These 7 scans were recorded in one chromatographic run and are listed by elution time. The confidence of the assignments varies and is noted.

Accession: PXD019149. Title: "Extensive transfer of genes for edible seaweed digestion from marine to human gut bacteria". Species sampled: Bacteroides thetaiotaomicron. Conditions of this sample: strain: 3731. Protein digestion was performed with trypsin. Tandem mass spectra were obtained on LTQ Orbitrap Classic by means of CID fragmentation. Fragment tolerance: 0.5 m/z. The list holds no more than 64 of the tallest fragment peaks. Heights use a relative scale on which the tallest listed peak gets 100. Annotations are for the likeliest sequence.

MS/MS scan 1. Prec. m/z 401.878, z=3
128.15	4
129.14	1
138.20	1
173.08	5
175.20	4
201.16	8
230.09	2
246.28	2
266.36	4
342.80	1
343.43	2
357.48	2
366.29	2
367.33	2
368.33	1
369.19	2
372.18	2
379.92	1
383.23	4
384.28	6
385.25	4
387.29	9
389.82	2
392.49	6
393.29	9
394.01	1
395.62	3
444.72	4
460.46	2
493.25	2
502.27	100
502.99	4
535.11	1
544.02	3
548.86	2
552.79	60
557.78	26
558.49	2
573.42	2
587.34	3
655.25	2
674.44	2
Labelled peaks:
m/z 175.20: y1
m/z 266.36: y4^2+
m/z 387.29: y6^2+
m/z 444.72: y7^2+
m/z 502.27: y8^2+
m/z 552.79: y9^2+
m/z 201.16: b2
m/z 173.08: a2
Candidate sequences:
#1 VTN[+0.9840]DIELKDR, 99%
Mods: deamidation on N3

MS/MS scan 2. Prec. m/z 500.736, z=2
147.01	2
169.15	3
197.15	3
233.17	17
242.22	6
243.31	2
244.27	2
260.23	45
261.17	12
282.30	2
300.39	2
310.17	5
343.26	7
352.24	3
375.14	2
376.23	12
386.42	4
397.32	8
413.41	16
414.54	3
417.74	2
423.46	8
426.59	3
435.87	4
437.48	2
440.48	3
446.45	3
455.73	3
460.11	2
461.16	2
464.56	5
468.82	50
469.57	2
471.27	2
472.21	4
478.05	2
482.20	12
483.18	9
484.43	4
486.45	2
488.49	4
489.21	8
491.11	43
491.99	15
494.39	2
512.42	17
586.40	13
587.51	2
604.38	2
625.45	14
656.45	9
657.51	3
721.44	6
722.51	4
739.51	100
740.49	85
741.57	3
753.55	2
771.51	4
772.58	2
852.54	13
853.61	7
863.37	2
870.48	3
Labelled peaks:
m/z 310.17: y2
m/z 397.32: y3
m/z 512.42: y4
m/z 625.45: y5
m/z 740.49: y6
m/z 376.23: b3
m/z 489.21: b4
m/z 604.38: b5
m/z 494.39: y4-H2O
m/z 471.27: b4-H2O
m/z 586.40: b5-H2O
m/z 233.17: a2
m/z 587.51: b5-H2O isotope
m/z 741.57: y6 isotope
Candidate sequences:
#1 M[+15.9949]IDIN[+0.9840]SYK, 99%
Mods: oxidation on M1 and deamidation on N5

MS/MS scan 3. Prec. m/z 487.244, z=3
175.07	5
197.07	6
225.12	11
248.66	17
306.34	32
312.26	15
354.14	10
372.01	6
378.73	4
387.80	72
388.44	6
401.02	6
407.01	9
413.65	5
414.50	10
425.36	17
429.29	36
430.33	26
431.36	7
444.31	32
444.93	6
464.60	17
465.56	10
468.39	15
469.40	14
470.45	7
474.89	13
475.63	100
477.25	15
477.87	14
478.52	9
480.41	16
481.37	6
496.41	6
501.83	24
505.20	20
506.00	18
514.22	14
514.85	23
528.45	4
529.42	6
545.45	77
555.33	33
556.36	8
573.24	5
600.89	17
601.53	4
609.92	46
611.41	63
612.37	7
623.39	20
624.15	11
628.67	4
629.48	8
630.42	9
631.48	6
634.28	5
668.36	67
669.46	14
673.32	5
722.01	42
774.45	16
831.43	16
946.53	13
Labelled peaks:
m/z 175.07: y1
m/z 312.26: y2
m/z 425.36: y3
m/z 496.41: y4
m/z 611.41: y5
m/z 306.34: y5^2+
m/z 774.45: y6
m/z 387.80: y6^2+
m/z 444.31: y7^2+
m/z 501.83: y8^2+
m/z 545.45: y9^2+
m/z 609.92: y10^2+
m/z 573.24: b5
m/z 225.12: b2-NH3
m/z 354.14: b3-NH3
m/z 555.33: b5-H2O
m/z 831.43: b7-H2O
m/z 556.36: b5-H2O isotope
m/z 612.37: y5 isotope
Candidate sequences:
#1 QLESDIYN[+0.9840]AIHR, 99%
Mods: deamidation on N8

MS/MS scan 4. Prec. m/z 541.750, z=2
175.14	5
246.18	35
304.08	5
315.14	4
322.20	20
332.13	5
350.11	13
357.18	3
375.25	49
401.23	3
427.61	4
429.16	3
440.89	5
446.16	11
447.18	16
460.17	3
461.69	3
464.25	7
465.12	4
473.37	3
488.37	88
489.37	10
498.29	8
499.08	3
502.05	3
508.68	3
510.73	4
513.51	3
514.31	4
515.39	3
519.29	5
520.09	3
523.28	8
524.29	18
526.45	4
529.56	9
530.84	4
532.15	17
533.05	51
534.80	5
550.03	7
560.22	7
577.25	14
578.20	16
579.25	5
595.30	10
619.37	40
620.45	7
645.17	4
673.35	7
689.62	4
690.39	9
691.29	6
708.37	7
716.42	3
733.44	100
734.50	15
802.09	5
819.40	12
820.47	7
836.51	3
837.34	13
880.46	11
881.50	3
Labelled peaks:
m/z 246.18: y2
m/z 375.25: y3
m/z 488.37: y4
m/z 619.37: y5
m/z 733.44: y6
m/z 880.46: y7
m/z 498.29: y8^2+
m/z 350.11: b3
m/z 464.25: b4
m/z 595.30: b5
m/z 708.37: b6
m/z 837.34: b7
m/z 716.42: y6-NH3
m/z 332.13: b3-H2O
m/z 446.16: b4-H2O
m/z 447.18: b4-NH3
m/z 577.25: b5-H2O
m/z 578.20: b5-NH3
m/z 690.39: b6-H2O
m/z 819.40: b7-H2O
m/z 322.20: a3
m/z 533.05: p-H2O^2+
m/z 489.37: y4 isotope
m/z 579.25: b5-NH3 isotope
m/z 620.45: y5 isotope
m/z 734.50: y6 isotope
m/z 881.50: y7 isotope
Candidate sequences:
#1 SN[+0.9840]FNMLEAR, 99%
Mods: deamidation on N2

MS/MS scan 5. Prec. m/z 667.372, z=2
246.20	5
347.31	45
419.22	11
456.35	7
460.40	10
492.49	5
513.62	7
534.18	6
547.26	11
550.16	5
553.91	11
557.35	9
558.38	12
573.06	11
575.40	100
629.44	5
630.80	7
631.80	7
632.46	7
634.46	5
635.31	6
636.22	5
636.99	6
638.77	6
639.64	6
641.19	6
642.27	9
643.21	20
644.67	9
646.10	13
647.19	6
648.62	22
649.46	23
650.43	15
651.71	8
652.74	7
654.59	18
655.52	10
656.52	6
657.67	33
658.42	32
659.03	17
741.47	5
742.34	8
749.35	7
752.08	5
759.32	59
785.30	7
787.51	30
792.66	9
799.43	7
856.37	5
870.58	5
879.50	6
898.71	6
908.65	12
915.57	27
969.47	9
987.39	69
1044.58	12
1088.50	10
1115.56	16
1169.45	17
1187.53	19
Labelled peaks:
m/z 246.20: y2
m/z 347.31: y3
m/z 460.40: y4
m/z 575.40: y5
m/z 787.51: y7
m/z 915.57: y8
m/z 1044.58: y9
m/z 1115.56: y10
m/z 631.80: y11^2+
m/z 419.22: b4
m/z 547.26: b5
m/z 759.32: b7
m/z 987.39: b9
m/z 1088.50: b10
m/z 1187.53: b11
m/z 557.35: y5-H2O
m/z 642.27: b6-H2O
m/z 741.47: b7-H2O
m/z 742.34: b7-NH3
m/z 856.37: b8-H2O
m/z 969.47: b9-H2O
m/z 558.38: y10^2+ or y5-NH3
Candidate sequences:
#1 AFAEQLVN[+0.9840]LTVK, 98%
Mods: deamidation on N8

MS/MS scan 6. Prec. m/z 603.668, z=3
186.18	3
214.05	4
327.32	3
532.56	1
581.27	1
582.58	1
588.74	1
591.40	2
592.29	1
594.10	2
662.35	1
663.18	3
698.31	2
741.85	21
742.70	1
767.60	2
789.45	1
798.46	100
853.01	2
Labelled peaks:
m/z 663.18: y13^2+
m/z 741.85: y15^2+
m/z 798.46: y16^2+
m/z 214.05: b2
m/z 327.32: b3
m/z 186.18: a2
Candidate sequences:
#1 NVISALQSGGN[+0.9840]TLHGVLK, 65%
#2 NVISALQ[+0.9840]SGGNTLHGVLK, 15%

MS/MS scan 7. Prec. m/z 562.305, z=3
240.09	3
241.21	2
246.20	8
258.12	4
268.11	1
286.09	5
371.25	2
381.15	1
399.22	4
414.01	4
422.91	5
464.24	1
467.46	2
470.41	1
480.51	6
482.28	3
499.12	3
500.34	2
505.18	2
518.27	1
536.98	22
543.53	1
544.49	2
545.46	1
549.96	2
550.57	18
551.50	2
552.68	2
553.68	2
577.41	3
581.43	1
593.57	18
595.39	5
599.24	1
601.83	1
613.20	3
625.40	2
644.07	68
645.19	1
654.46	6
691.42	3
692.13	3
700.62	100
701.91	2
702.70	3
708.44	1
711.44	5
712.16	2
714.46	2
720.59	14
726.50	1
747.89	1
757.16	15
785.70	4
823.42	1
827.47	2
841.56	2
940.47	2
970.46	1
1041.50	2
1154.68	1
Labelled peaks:
m/z 246.20: y2
m/z 422.91: y7^2+
m/z 480.51: y8^2+
m/z 536.98: y9^2+
m/z 593.57: y10^2+
m/z 644.07: y11^2+
m/z 700.62: y12^2+
m/z 757.16: y13^2+
m/z 785.70: y14^2+
m/z 286.09: b3
m/z 399.22: b4
m/z 613.20: b6
m/z 720.59: b13^2+
m/z 691.42: y12-H2O^2+
m/z 482.28: b5-H2O
m/z 595.39: b6-H2O
m/z 711.44: b13-H2O^2+
m/z 258.12: a3
Candidate sequences:
#1 N[+0.9840]GILTLIDEPEKDVK, 98%
Mods: deamidation on N1